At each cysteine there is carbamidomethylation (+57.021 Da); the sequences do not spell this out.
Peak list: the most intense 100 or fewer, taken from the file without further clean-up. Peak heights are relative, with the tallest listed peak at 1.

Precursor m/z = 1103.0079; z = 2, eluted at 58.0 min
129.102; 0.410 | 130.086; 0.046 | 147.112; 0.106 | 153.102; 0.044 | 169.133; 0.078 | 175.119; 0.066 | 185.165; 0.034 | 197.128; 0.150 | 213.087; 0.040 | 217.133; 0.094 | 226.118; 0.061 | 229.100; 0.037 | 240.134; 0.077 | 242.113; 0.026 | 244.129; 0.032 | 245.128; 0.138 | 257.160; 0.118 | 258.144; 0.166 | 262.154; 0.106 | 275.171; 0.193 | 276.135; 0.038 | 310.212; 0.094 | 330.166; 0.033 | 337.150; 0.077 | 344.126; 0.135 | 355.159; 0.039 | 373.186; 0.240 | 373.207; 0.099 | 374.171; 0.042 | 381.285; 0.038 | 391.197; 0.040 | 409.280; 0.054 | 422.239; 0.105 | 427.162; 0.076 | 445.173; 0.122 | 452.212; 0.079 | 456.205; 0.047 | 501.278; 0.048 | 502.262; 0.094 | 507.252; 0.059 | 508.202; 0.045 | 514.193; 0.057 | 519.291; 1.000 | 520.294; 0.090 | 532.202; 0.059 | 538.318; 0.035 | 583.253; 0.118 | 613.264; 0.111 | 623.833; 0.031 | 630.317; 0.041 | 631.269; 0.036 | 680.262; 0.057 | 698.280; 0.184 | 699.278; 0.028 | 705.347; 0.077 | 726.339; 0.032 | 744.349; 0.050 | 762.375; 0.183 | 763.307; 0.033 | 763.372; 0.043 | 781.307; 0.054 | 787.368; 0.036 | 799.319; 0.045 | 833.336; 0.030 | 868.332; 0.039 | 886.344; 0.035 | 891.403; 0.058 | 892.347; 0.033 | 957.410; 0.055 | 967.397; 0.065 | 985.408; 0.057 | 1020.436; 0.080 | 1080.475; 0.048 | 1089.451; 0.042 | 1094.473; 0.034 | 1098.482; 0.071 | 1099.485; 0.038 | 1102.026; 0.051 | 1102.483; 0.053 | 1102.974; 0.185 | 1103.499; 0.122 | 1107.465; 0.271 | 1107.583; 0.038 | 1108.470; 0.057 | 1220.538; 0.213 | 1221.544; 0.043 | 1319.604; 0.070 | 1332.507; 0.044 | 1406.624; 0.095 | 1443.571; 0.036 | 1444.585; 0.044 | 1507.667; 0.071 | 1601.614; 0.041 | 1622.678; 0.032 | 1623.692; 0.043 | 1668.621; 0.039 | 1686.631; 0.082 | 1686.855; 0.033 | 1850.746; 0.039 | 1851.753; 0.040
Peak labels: 147.112 -> y1; 275.171 -> y2; 422.239 -> y3; 519.291 -> y4; 705.347 -> y6; 762.375 -> y7; 355.159 -> b3; 452.212 -> b4; 583.253 -> b5; 698.280 -> b6; 799.319 -> b7; 129.102 -> y1-H2O; 130.086 -> y1-NH3; 257.160 -> y2-H2O; 258.144 -> y2-NH3; 501.278 -> y4-H2O; 502.262 -> y4-NH3; 630.317 -> y5-H2O; 337.150 -> b3-H2O; 680.262 -> b6-H2O; 781.307 -> b7-H2O; 957.410 -> b18-NH3(2+); 330.166 -> internal LSE; 344.126 -> internal PMD; 373.186 -> internal PFQ; 374.171 -> internal EPF; 445.173 -> internal PMDT; 532.202 -> internal PMDTS; 631.269 -> internal PMDTSV; 520.294 -> y4 iso1; 699.278 -> b6 iso1; 763.372 -> y7 iso1
Potential peptides: {"[Gln->pyro-Glu]-QDKPMDTSVLSEEGGEPFQK": 0.99}
Molecular formula: C94H145N23O36S
Calculated monoisotopic mass: 2203.9943 Da
Error: +3.1 ppm
Explained intensity: 49%
Species: Homo sapiens
Neutral mass: 2204.001 Da
Stretches of unproven order: Q1-K3, S8-E13, G15-E16

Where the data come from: Sample organism: Homo sapiens. Experimental condition: clinical group: histologically normal; time: adult; material: CD8+ T cells; extract: basic reversed-phase peptide fractionation; method: basic reversed-phase fractionation, LTQ Orbitrap Elite; fraction: 24. Proteins were proteolysed with trypsin. Fragmentation mode: HCD.